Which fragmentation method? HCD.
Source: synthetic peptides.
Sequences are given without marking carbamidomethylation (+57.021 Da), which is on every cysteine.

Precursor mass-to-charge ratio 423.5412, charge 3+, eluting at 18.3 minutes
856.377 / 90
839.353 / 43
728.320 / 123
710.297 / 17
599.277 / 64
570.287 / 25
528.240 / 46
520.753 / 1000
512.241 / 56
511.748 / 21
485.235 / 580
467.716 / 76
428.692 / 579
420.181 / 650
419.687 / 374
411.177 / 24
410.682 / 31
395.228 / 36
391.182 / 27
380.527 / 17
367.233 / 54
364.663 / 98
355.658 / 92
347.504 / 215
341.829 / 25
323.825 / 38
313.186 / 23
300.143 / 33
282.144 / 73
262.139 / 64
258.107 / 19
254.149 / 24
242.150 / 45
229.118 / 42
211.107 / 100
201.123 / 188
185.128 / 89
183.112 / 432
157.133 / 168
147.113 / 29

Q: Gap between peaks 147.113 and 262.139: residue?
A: The spacing of 115.026 matches aspartate (D), whose residue mass is 115.027.

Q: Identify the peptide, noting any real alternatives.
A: EVALQEAHEDK
Match probability: 99%
Runners-up: n/a

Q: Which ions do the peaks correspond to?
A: y9²⁺ at 520.753 | y7-NH3²⁺ at 420.181 | y8²⁺ at 485.235 | y7²⁺ at 428.692 | y7-H2O²⁺ at 419.687 | y9³⁺ at 347.504 | a2 at 201.123 | internal AL-CO at 157.133 | y6 at 728.320 | b2-H2O at 211.107 | y6²⁺ at 364.663 | y6-H2O²⁺ at 355.658 | y7 at 856.377 | internal AL at 185.128 | b3-H2O at 282.144 | y5 at 599.277 | y2 at 262.139 | y9-NH3²⁺ at 512.241 | y4 at 528.240 | internal LQ at 242.150 | y7-NH3 at 839.353 | b2 at 229.118 | y8³⁺ at 323.825 | b4-H2O at 395.228 | y5²⁺ at 300.143 | y1 at 147.113 | y3 at 391.182 | y10²⁺ at 570.287 | internal ALQ at 313.186 | y9-H2O²⁺ at 511.748 | internal QE at 258.107 | y10³⁺ at 380.527